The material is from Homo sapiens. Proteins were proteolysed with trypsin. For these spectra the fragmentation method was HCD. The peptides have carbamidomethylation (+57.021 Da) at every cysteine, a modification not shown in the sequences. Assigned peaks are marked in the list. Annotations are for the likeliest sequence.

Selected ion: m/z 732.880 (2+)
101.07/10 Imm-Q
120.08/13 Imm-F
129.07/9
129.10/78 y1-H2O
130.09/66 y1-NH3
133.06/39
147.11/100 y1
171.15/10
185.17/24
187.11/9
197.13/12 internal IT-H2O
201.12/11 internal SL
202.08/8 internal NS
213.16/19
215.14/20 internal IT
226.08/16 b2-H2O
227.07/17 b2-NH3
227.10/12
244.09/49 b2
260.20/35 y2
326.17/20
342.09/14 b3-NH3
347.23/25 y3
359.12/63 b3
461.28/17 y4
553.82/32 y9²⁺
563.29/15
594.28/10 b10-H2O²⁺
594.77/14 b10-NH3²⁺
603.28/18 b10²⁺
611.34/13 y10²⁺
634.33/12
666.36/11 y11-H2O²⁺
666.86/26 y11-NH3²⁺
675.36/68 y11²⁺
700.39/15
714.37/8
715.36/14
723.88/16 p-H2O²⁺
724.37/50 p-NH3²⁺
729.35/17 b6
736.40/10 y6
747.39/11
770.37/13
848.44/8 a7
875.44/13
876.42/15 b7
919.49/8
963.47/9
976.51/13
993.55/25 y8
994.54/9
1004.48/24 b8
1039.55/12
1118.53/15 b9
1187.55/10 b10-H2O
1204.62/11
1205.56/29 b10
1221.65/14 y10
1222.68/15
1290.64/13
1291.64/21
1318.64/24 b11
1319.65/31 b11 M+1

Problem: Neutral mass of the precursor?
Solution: Subtract 1.00728 from the m/z and multiply the result by 2: 1463.745 Da.

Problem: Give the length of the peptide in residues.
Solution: Peptide length = 12 residues.

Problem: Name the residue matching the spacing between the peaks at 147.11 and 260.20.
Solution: The spacing comes out at 113.09. That corresponds to leucine or isoleucine (L/I), residue mass 113.08.

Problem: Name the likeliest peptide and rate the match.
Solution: DQDITRFQNSLK, probability 0.99